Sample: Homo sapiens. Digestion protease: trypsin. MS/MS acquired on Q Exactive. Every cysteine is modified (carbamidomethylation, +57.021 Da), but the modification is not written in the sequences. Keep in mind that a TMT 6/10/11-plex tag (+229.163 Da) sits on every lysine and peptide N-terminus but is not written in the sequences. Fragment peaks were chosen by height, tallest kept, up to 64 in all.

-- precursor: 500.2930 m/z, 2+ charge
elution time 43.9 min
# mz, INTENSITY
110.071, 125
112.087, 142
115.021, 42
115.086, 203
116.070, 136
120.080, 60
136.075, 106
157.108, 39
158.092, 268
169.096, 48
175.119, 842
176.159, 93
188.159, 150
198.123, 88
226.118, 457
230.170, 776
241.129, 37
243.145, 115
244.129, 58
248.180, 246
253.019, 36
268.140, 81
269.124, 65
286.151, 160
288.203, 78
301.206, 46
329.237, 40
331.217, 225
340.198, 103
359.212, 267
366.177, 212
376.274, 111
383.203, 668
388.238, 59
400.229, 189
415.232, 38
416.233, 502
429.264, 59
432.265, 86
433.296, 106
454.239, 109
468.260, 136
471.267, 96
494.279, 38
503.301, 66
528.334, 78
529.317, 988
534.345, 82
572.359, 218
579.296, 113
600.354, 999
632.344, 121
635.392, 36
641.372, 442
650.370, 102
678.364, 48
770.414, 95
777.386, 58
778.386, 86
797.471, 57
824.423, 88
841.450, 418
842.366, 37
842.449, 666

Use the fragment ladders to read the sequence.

At charge 2+, a precursor m/z of 500.2930 gives a neutral mass of 998.571 Da.

Reading from the C-terminal end, the y series starts at water plus a proton (19.018):
y1 175.119: +156.101 = R
y3 400.229: +225.110 = tentatively P + Q, order unknown
y4 471.267: +71.038 = A
y6 641.372: +170.105 = tentatively A + V, or G + L/I, order unknown
Interval from the last y ion to the full peptide (MH+): 358.21 = E with the terminal +229.16

Beginning at a proton (1.007), read the b ions from the N-terminus:
b1 359.212: +358.205 = E with the terminal +229.16
b2 416.233: +57.021 = G
b3 529.317: +113.084 = L/I
b4 600.354: +71.037 = A
MH+ minus water minus the last b ion: 381.21 = a gap of unknown composition

Together the steps give EGLA{225.110}R, with each open stretch written as its mass. Each L may be isoleucine.

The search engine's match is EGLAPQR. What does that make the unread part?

225.110: PQ, 225.111 by calculation
The peptide's calculated mass is 998.571 Da.

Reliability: 0.95
Peak labels: 175.12 y1, 400.23 y3, 471.27 y4, 641.37 y6, 359.21 b1, 416.23 b2, 529.32 b3, 600.35 b4, 157.11 y1-H2O, 158.09 y1-NH3, 286.15 y2-NH3, 383.20 y3-NH3, 454.24 y4-NH3, 331.22 a1, 388.24 a2, 572.36 a4, 169.10 internal AP, 198.12 internal PQ-CO, 226.12 internal PQ, 112.09 imm(R-NH3), 230.17 whole tag